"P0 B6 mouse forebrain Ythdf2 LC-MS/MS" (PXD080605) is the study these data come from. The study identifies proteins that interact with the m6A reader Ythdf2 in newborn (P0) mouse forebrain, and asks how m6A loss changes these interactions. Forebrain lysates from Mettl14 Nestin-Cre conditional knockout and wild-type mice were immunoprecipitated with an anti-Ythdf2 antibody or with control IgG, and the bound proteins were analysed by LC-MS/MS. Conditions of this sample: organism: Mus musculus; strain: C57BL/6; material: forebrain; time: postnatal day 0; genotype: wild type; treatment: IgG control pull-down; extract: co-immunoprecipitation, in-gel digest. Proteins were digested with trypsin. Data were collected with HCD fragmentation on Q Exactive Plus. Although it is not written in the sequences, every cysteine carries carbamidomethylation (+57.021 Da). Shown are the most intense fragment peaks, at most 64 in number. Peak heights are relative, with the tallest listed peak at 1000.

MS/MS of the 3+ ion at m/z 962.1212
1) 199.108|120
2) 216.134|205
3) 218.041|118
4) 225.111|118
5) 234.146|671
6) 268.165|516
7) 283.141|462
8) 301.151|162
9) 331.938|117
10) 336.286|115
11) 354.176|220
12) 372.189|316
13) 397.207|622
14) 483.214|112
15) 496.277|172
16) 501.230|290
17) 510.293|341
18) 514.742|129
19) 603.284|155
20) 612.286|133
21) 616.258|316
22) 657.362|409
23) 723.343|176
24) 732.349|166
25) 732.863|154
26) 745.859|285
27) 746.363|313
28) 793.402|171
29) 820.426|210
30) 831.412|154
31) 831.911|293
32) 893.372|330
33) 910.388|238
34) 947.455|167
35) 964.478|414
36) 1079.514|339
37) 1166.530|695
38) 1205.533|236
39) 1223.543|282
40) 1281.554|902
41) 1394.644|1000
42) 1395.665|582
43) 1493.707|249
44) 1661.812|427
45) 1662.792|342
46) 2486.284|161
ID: N(deam)GKAEDNYKTTPAVLDSDGSYFLYSK
Probability correct: 0.98
Alternatives: nothing close
Mods: deamidation on N1
Calculated monoisotopic mass: 2883.3450 Da
Precursor mass error: -1.1 ppm
Matched intensity: 83%
Measured neutral mass: 2883.342 Da
Residues whose order the peaks leave open: N1-K3, N7-Y8, K9-T11, P12-A13, G19-S20, S25-K26
Peak labels: 199.11 [y3 2+], 216.13 [y2-H2O], 234.15 [y2], 268.17 [int PAV], 283.14 [b3-H2O], 301.15 [b3], 354.18 [b4-H2O], 372.19 [b4], 397.21 [y3], 483.21 [b5-H2O], 496.28 [int PAVLD], 501.23 [b5], 510.29 [y4], 603.28 [b11-H2O 2+], 612.29 [b11 2+], 616.26 [b6], 657.36 [y5], 745.86 [b14 2+], 746.36 [b14 2+ iso1], 793.40 [b15-H2O 2+], 820.43 [y6], 831.41 [y15 2+], 831.91 [y15 2+ iso1], 893.37 [b8], 947.46 [y8-NH3], 964.48 [y8], 1079.51 [y9], 1166.53 [y10], 1205.53 [b11-H2O], 1223.54 [b11], 1281.55 [y11], 1394.64 [y12], 1493.71 [y13], 1661.81 [y15]